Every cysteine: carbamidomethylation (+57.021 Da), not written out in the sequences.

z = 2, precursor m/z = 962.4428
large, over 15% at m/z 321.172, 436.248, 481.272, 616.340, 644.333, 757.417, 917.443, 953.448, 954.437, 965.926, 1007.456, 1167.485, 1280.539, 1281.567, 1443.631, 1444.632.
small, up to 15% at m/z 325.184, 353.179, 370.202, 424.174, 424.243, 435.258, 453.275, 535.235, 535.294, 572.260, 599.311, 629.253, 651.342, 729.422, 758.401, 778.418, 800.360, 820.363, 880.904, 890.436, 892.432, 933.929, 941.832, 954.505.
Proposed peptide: AD[Dehydrated]LAKYICDNQDTISSK
ID confidence: 0.35
Not ruled out: another sequence or form, 0.65
Peak annotations: {"y3": 321.17, "a4": 325.18, "b4": 353.18, "a5": 453.28, "b5": 481.27, "a6": 616.34, "b6": 644.33, "a7": 729.42, "b7": 757.42, "y8": 892.43, "b8": 917.44, "precursor-H2O²⁺": 953.45, "y9": 1007.46, "y10": 1167.49, "y12": 1443.63, "y12 M+1": 1444.63}

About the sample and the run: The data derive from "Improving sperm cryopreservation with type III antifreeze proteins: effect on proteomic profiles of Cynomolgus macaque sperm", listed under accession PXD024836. The peptides come from proteins digested with trypsin. MS instrument: timsTOF Pro.